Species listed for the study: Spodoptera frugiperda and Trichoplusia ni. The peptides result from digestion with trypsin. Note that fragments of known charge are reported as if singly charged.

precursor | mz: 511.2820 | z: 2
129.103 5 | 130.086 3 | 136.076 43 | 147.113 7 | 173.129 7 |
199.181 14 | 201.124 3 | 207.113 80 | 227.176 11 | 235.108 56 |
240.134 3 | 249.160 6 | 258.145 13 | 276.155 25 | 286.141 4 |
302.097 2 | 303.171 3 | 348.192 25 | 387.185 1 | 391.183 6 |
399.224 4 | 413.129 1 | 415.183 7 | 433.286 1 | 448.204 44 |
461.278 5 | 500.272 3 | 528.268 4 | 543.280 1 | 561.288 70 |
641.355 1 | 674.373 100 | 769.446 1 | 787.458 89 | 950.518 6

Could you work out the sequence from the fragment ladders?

Charge 2+ and m/z 511.2820 put the neutral mass of the precursor at 1020.549 Da.

The y-ion series, read from the C-terminus, with a start of 19.018 (water plus a proton):
y1 147.113: +128.095 = K
y2 276.155: +129.042 = E
y3 391.183: +115.028 = D
y4 448.204: +57.021 = G
y5 561.288: +113.084 = L/I
y6 674.373: +113.085 = L/I
y7 787.458: +113.085 = L/I
y8 950.518: +163.060 = Y
Delta mass, final y ion to intact peptide (MH+): 71.04 = A

Beginning at a proton (1.007), read the b ions from the N-terminus:
b2 235.108: +234.101 = a gap that could be A + Y, or F + S, or H + P
b3 348.192: +113.084 = L/I
b4 461.278: +113.086 = L/I

matched_peptide = AYILLGDEK; calculated_mass = 1020.549 Da. The masses do not tell L from I, so that choice is not read from the ladders.

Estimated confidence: 99%
Peak labels: 147.113 is y1 | 276.155 is y2 | 391.183 is y3 | 448.204 is y4 | 561.288 is y5 | 674.373 is y6 | 787.458 is y7 | 950.518 is y8 | 235.108 is b2 | 348.192 is b3 | 461.278 is b4 | 129.103 is y1-18 | 130.086 is y1-17 | 258.145 is y2-18 | 543.280 is y5-18 | 769.446 is y7-18 | 207.113 is a2 | 199.181 is internal-IL-28 | 227.176 is internal-IL | 286.141 is internal-LGD | 302.097 is internal-GDE | 399.224 is internal-LLGD | 415.183 is internal-LGDE | 136.076 is immonium Y